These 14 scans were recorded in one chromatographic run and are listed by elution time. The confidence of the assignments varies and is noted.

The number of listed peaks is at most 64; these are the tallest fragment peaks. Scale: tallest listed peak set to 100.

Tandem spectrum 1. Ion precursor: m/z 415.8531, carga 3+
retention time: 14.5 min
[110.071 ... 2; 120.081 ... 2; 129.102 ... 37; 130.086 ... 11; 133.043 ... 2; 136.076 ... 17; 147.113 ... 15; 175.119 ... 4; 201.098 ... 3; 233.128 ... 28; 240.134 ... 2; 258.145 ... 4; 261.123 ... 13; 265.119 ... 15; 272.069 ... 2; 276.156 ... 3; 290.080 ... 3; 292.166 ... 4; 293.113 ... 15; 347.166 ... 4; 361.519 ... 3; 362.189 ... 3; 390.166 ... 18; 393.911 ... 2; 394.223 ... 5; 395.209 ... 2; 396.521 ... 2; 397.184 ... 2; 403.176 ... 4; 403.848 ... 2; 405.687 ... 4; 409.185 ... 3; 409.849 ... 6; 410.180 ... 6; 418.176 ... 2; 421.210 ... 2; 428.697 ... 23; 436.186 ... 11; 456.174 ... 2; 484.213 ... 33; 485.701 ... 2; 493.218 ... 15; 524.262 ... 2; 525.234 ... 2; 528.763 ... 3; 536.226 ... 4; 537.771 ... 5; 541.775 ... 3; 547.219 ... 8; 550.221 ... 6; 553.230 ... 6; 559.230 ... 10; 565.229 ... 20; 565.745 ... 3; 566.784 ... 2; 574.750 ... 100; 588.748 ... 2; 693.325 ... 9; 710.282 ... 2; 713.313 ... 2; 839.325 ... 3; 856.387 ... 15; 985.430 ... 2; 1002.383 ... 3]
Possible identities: {"PYEYKEC(cam)EK": "very strong, 99%"}
PTMs: carbamidomethylation on C7
Formula: C55H80N12O19S
Fragment assignments: 129.10 (y1-H2O), 130.09 (y1-NH3), 133.04 (immonium C(cam)), 136.08 (immonium Y), 147.11 (y1), 233.13 (a2), 258.15 (y2-H2O), 261.12 (b2), 265.12 (internal-YE-CO), 272.07 (internal-EC(cam)-H2O), 276.16 (y2), 290.08 (internal-EC(cam)), 292.17 (internal-YK), 293.11 (internal-YE), 347.17 (y5++), 390.17 (b3), 405.69 (b6++), 409.85 (p-H2O+++), 410.18 (p-NH3+++), 418.18 (y3-H2O), 421.21 (internal-EYK), 428.70 (y6++), 436.19 (y3), 456.17 (internal-YEY), 484.21 (y7-H2O++), 485.70 (b7++), 493.22 (y7++), 525.23 (a4), 547.22 (y4-H2O), 550.22 (b8++), 553.23 (b4), 565.23 (y4), 565.75 (y8-H2O++), 574.75 (y8++), 693.33 (y5), 856.39 (y6), 985.43 (y7)

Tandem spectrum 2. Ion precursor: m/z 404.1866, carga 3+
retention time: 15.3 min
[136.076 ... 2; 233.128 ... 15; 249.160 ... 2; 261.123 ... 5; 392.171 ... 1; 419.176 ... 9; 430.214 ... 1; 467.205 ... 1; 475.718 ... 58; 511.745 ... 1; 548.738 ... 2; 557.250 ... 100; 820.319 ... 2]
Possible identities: {"PYIC(cam)REC(cam)GR": "very strong, 99%"}
PTMs: carbamidomethylation on C4 and carbamidomethylation on C7
Formula: C49H79N17O15S2
Fragment assignments: 136.08 (immonium Y), 233.13 (a2), 261.12 (b2), 392.17 (y3), 419.18 (y6++), 467.21 (y7-NH3++), 475.72 (y7++), 548.74 (y8-NH3++), 557.25 (y8++), 820.32 (y6-NH3)

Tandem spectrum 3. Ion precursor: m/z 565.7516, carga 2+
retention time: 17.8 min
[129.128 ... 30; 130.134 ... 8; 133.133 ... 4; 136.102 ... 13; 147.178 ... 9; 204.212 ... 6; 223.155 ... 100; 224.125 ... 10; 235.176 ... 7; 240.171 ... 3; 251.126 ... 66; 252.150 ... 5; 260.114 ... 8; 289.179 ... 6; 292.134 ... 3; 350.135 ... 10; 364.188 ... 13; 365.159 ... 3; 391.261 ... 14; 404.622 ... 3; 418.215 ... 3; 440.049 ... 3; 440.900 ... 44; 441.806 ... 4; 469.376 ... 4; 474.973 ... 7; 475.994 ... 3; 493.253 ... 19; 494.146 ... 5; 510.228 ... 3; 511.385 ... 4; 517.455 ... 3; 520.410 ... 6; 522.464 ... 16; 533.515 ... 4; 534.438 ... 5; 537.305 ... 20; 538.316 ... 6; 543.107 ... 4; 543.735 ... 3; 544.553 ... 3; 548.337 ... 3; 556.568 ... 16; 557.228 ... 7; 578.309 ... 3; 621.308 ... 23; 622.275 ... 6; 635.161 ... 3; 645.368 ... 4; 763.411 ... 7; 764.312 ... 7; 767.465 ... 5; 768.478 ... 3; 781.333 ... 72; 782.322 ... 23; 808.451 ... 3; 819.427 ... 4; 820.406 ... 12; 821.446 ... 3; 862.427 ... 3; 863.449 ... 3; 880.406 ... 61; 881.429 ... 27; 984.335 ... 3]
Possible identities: {"SYVC(cam)KEC(cam)GK": "strong, 90%"}
PTMs: carbamidomethylation on C4 and carbamidomethylation on C7
Formula: C46H75N13O16S2
Fragment assignments: 621.31 (y5), 764.31 (y6-NH3), 781.33 (y6), 880.41 (y7)

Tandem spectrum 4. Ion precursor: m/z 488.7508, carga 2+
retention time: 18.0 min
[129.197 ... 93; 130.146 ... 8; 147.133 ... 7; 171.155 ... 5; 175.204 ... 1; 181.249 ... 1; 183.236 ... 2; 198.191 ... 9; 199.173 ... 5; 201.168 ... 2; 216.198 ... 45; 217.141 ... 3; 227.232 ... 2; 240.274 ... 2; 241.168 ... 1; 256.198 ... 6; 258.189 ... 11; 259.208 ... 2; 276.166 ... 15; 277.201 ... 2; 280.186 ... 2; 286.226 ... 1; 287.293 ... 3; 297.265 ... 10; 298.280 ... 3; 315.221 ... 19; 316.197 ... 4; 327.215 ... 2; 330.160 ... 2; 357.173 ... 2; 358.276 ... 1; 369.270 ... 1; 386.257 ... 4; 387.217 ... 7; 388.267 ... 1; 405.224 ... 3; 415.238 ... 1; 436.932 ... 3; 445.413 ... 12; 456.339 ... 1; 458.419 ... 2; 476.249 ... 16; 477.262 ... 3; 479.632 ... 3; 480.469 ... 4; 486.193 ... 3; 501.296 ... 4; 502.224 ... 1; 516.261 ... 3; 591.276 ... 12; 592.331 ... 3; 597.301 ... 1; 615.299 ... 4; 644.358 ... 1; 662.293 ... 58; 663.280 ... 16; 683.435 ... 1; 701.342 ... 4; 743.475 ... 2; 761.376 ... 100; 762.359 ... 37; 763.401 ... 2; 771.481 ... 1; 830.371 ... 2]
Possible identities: {"SKVADAEEK": "moderate, 75%"}
Fragment assignments: 662.29 (y6), 701.34 (b7), 761.38 (y7)

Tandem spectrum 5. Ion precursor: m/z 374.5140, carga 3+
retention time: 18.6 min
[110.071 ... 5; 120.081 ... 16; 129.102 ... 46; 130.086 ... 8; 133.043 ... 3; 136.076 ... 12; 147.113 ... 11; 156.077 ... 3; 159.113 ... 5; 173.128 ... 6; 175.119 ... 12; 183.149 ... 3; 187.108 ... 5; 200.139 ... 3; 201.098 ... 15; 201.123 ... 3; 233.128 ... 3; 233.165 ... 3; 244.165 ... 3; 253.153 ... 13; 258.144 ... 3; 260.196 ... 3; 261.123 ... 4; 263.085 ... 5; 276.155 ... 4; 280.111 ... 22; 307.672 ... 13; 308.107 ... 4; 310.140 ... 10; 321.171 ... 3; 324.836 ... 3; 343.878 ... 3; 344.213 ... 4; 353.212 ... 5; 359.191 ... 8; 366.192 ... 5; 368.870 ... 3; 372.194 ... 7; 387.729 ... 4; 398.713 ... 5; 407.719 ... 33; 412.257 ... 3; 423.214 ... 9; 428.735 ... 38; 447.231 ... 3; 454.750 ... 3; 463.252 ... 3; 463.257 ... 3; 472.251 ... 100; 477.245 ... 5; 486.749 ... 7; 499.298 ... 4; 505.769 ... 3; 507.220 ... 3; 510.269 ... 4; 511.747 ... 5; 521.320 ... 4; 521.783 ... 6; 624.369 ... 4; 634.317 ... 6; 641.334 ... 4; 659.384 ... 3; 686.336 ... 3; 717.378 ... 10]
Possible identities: {"C(cam)FPPDTKEK": "strong, 95%"}
PTMs: carbamidomethylation on C1
Formula: C49H76N12O16S
Fragment assignments: 120.08 (immonium F), 129.10 (y1-H2O), 130.09 (y1-NH3), 133.04 (a1), 147.11 (y1), 253.15 (y4++), 258.14 (y2-H2O), 276.16 (y2), 280.11 (a2), 308.11 (b2), 310.14 (internal-PPD), 321.17 (y8+++), 359.19 (y6++), 398.71 (y7-H2O++), 407.72 (y7++), 472.25 (y8-H2O++), 717.38 (y6)

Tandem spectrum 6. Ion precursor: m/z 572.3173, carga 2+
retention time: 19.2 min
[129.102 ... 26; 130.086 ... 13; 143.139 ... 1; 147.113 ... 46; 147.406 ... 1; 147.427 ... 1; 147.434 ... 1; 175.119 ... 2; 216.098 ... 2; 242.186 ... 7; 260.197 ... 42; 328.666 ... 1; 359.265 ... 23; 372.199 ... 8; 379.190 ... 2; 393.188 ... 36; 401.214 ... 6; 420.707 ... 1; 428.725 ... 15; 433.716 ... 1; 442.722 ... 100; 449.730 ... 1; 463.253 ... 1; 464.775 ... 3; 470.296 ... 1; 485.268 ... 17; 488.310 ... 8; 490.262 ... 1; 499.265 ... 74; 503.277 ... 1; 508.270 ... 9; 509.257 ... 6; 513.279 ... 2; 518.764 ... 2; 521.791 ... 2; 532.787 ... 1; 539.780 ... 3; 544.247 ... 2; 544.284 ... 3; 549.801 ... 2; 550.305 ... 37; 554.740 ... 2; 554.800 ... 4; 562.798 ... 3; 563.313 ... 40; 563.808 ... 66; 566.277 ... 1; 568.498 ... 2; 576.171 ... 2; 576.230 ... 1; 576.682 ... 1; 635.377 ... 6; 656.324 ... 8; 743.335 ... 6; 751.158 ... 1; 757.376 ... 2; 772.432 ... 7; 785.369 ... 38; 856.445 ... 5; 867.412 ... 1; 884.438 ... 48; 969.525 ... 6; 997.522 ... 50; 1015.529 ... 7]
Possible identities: {"TNRHFEVLK": "very strong, 99%"}
PTMs: none
Formula: C51H82N16O14
Fragment assignments: 129.10 (y1-H2O), 130.09 (y1-NH3), 147.11 (y1), 216.10 (b2), 242.19 (y2-H2O), 260.20 (y2), 328.67 (b5++), 359.27 (y3), 372.20 (b3), 393.19 (b6++), 433.72 (b7-H2O++), 442.72 (b7++), 464.78 (y7++), 470.30 (y4-H2O), 488.31 (y4), 490.26 (b8-H2O++), 499.27 (b8++), 509.26 (b4), 513.28 (y8-NH3++), 521.79 (y8++), 563.31 (p-H2O++), 563.81 (p-NH3++), 635.38 (y5), 656.32 (b5), 757.38 (a6), 772.43 (y6), 785.37 (b6), 856.45 (a7), 867.41 (b7-NH3), 884.44 (b7), 969.53 (a8), 997.52 (b8)

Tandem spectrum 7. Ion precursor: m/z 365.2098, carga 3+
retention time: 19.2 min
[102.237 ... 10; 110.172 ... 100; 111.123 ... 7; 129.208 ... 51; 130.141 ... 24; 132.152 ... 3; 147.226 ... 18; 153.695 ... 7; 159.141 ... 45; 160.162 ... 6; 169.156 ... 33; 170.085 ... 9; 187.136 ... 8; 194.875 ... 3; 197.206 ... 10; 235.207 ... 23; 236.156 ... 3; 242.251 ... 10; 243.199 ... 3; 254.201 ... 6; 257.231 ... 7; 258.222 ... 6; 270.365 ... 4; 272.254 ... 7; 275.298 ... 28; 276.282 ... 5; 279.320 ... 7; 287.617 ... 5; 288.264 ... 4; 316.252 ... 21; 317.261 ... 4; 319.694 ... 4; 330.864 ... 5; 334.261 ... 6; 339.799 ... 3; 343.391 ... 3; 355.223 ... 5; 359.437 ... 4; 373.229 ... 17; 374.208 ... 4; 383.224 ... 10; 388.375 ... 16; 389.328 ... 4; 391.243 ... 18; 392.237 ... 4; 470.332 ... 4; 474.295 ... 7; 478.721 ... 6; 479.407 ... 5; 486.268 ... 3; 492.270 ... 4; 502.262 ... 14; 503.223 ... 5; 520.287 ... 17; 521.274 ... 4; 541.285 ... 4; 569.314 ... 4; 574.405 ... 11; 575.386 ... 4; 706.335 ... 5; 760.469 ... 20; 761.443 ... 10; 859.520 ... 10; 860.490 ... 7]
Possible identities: {"HPVGEWIKK": "strong, 85%"}
PTMs: none
Formula: C52H80N14O12
Fragment assignments: 706.34 (b6), 859.52 (y7)

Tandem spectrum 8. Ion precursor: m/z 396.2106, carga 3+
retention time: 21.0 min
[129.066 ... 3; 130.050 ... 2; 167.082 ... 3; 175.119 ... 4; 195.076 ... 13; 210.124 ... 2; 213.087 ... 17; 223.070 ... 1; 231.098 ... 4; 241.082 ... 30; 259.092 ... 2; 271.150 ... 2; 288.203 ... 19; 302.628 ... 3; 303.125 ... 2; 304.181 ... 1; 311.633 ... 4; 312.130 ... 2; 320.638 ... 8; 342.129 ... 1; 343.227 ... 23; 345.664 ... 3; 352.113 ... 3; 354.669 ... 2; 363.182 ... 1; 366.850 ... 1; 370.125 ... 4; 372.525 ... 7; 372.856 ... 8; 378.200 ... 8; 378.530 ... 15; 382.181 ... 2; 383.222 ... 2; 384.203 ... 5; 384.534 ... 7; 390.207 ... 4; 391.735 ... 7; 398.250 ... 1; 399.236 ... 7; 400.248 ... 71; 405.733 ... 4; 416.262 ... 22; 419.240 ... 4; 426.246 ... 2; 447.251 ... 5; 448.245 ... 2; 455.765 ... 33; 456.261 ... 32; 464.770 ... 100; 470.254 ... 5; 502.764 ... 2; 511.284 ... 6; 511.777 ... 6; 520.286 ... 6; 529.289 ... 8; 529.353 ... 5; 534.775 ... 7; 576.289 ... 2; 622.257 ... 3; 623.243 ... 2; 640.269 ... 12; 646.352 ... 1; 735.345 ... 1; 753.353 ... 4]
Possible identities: {"EEENRLQLR": "very strong, 99%"}
PTMs: none
Formula: C48H83N17O18
Fragment assignments: 175.12 (y1), 231.10 (a2), 241.08 (b2-H2O), 259.09 (b2), 271.15 (internal-NR), 288.20 (y2), 320.64 (b5-H2O++), 343.23 (y5++), 370.13 (b3-H2O), 390.21 (p-H2O+++), 391.74 (y6-NH3++), 398.25 (y3-H2O), 399.24 (y3-NH3), 400.25 (y6++), 416.26 (y3), 455.77 (y7-H2O++), 456.26 (y7-NH3++), 464.77 (y7++), 520.29 (y8-H2O++), 529.29 (y8++), 640.27 (b5-H2O), 753.35 (b6-H2O)

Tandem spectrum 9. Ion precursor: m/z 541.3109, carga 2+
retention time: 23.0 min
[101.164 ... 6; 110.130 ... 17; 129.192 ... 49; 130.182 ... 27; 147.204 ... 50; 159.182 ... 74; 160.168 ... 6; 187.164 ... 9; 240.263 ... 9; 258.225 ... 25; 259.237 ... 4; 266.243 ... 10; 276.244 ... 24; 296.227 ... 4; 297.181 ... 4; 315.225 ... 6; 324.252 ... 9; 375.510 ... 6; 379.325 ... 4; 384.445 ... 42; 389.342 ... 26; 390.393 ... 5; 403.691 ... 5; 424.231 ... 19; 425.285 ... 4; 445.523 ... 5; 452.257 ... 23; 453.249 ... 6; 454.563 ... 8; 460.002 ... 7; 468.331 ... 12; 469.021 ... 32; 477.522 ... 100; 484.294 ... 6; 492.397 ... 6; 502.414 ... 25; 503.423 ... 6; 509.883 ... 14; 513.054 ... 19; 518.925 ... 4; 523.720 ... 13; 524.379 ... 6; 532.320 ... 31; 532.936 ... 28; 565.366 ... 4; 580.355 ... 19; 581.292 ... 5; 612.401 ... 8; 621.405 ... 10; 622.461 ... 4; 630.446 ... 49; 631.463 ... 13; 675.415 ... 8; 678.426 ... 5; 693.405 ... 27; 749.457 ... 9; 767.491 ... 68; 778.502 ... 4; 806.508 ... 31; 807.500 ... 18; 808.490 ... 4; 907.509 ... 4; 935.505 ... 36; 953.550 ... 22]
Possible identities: {"GAWHKLLEK": "strong, 90%"}
PTMs: none
Formula: C51H80N14O12
Fragment assignments: 612.40 (y5-H2O), 749.46 (y6-H2O), 767.49 (y6), 907.51 (a8), 935.51 (b8), 953.55 (y7)

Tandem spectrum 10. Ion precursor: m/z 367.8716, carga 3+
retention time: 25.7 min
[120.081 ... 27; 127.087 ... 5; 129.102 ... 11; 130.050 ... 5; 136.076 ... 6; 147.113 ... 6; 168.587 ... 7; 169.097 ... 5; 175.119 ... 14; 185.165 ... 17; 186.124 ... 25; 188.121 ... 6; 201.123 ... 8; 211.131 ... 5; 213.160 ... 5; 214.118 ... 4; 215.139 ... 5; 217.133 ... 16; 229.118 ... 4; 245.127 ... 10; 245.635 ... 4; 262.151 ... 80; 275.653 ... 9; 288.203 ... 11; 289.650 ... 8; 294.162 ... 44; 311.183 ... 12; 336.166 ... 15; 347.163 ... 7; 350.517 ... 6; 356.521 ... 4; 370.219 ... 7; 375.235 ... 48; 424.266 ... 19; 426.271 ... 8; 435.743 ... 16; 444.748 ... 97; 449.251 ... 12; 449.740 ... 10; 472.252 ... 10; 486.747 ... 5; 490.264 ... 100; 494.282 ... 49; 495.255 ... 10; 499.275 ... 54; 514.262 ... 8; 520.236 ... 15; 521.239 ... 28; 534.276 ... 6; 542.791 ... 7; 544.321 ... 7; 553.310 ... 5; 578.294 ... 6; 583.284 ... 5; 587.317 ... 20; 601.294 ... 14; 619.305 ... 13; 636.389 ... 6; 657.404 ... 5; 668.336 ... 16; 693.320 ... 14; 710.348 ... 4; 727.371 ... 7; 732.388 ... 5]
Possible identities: {"NVRIEDLSR": "very strong, 99%"}
PTMs: none
Formula: C45H80N16O16
Fragment assignments: 175.12 (y1), 186.12 (a2), 188.12 (y3++), 201.12 (internal-LS), 214.12 (b2), 229.12 (internal-DL), 245.13 (y2-NH3), 245.64 (y4++), 262.15 (y2), 370.22 (b3), 375.24 (y3), 435.74 (y7-H2O++), 444.75 (y7++), 472.25 (y4-H2O), 490.26 (y4), 494.28 (y8++), 514.26 (internal-RIED), 601.29 (y5-H2O), 619.31 (y5), 710.35 (b6-NH3), 727.37 (b6), 732.39 (y6)

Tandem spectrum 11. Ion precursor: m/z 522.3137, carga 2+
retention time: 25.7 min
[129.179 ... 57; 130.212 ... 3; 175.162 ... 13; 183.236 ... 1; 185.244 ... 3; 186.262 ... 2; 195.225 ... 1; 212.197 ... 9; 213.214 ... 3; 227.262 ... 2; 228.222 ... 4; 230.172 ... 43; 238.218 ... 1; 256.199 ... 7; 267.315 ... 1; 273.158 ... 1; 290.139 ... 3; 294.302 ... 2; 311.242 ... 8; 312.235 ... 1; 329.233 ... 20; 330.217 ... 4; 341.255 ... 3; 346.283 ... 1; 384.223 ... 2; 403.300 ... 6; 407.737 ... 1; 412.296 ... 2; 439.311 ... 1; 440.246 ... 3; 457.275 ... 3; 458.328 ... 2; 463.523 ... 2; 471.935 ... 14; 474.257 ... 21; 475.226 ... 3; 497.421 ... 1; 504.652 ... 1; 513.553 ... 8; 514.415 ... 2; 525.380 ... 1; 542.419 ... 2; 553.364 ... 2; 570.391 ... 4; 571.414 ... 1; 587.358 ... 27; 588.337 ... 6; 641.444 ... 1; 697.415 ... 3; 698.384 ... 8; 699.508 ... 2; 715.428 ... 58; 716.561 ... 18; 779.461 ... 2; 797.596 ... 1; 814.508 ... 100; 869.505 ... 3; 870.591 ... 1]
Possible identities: {"TKVQLALDR": "strong, 85%"}
PTMs: none
Formula: C45H82N14O14
Fragment assignments: 407.74 (y7++), 440.25 (b4-NH3), 457.28 (b4), 587.36 (y5), 698.38 (y6-NH3), 869.51 (b8)

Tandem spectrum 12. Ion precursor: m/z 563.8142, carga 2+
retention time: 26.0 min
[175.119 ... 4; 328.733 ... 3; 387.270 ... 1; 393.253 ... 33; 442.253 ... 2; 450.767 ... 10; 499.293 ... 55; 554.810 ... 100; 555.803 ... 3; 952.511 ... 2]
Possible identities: {"EPDERIVLR": "very strong, 99%"}
PTMs: none
Formula: C48H83N15O16
Fragment assignments: 175.12 (y1), 328.73 (y5++), 387.27 (y3), 393.25 (y6++), 442.25 (y7-NH3++), 450.77 (y7++), 499.29 (y8++), 554.81 (p-H2O++), 952.51 (b8)

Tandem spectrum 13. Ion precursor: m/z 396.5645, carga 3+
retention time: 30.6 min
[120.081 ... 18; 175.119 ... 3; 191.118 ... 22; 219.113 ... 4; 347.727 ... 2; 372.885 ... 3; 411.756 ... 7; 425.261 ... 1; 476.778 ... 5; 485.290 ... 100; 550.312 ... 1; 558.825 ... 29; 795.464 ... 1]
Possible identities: {"AFFQIRHLR": "very strong, 99%"}
PTMs: none
Formula: C56H86N18O11
Fragment assignments: 120.08 (immonium F), 175.12 (y1), 191.12 (a2), 219.11 (b2), 347.73 (y5++), 372.89 (y8+++), 411.76 (y6++), 425.26 (y3), 476.78 (y7-NH3++), 485.29 (y7++), 550.31 (y8-NH3++), 558.83 (y8++)

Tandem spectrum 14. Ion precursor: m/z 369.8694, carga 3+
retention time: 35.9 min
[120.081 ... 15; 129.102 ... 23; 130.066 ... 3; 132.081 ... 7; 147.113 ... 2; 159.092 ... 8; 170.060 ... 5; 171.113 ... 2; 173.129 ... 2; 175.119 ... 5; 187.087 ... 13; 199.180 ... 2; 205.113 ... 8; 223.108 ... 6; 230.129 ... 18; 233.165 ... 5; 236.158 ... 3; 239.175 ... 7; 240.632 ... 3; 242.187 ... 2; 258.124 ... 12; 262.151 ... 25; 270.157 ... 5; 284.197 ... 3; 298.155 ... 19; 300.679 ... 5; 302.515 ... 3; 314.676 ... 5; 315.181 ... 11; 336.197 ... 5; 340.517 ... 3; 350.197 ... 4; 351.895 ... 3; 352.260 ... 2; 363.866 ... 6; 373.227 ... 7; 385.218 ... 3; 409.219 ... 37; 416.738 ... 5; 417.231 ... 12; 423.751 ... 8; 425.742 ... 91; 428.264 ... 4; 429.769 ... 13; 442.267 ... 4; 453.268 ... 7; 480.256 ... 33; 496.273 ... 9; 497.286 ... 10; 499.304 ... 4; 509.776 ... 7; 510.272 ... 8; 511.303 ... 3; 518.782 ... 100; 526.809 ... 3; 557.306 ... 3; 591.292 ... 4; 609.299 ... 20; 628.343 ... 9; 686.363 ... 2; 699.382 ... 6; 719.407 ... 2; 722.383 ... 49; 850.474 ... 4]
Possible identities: {"AWKLEAFSR": "very strong, 99%"}
PTMs: none
Formula: C52H78N14O13
Fragment assignments: 120.08 (immonium F), 159.09 (immonium W), 175.12 (y1), 205.11 (y3++), 230.13 (a2), 240.63 (y4++), 242.19 (internal-KL), 258.12 (b2), 262.15 (y2), 314.68 (b5++), 315.18 (internal-WK), 350.20 (b6++), 363.87 (p-H2O+++), 409.22 (y3), 416.74 (y7-H2O++), 417.23 (y7-NH3++), 425.74 (y7++), 428.26 (internal-WKL), 442.27 (internal-KLEA), 480.26 (y4), 499.30 (b4), 509.78 (y8-H2O++), 510.27 (y8-NH3++), 518.78 (y8++), 557.31 (internal-WKLE), 591.29 (y5-H2O), 609.30 (y5), 628.34 (b5), 699.38 (b6), 722.38 (y6), 850.47 (y7)

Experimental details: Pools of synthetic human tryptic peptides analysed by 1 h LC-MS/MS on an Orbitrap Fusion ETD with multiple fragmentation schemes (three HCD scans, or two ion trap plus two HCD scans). Precursor fragmentation: HCD. Origin: chemical peptide synthesis.